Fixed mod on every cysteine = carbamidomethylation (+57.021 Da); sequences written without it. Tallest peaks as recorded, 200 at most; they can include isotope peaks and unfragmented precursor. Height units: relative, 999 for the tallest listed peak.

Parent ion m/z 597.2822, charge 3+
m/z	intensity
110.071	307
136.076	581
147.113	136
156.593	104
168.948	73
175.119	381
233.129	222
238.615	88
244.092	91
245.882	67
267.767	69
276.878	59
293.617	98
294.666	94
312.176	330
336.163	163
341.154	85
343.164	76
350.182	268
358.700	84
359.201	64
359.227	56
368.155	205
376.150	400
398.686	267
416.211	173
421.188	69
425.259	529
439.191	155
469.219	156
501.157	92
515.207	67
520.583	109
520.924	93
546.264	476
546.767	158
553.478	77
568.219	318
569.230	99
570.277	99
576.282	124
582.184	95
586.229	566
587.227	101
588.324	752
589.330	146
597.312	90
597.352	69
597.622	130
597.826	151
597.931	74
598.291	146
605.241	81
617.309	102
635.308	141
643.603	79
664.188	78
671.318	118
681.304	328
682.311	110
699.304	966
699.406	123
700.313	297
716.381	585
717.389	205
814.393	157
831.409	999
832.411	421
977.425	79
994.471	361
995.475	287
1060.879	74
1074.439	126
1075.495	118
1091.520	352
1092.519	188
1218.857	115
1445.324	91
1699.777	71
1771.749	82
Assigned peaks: [(110.071, "Imm-H"), (136.076, "Imm-Y"), (156.593, "y2++"), (175.119, "y1"), (244.092, "int(DQ)"), (293.617, "b5++"), (294.666, "y4++"), (312.176, "y2"), (341.154, "b6-H2O++"), (350.182, "y5-NH3++"), (358.700, "y5++"), (359.201, "y5++ iso1"), (368.155, "b3"), (376.150, "int(PYD)"), (398.686, "b7++"), (416.211, "y6++"), (421.188, "b4-H2O"), (425.259, "y3"), (439.191, "b4"), (469.219, "int(HAM(+15.99)L)"), (520.583, "y12+++"), (546.264, "y8++"), (546.767, "y8++ iso1"), (568.219, "b5-H2O"), (586.229, "b5"), (587.227, "b5 iso1"), (588.324, "y4"), (589.330, "y4 iso1"), (635.308, "b6-CH4SO"), (671.318, "a6"), (681.304, "b6-H2O"), (682.311, "b6-H2O iso1"), (699.304, "b6"), (700.313, "b6 iso1"), (716.381, "y5"), (717.389, "y5 iso1"), (814.393, "y6-NH3"), (831.409, "y6"), (832.411, "y6 iso1"), (994.471, "y7"), (995.475, "y7 iso1"), (1074.439, "b9"), (1091.520, "y8"), (1092.519, "y8 iso1")]
Possible sequences:
  ETHAM(+15.99)LPYDQYLHR, secure, 99%
Modified residues: oxidation on M5
Elemental formula: C79H116N22O24S
Calculated mass: 1788.8254 Da
Precursor mass error: -0.3 ppm
Taxon: Homo sapiens
Residues the ladder does not order: E1-T2

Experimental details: The origin of the sample is Homo sapiens. Fragmentation mode: HCD.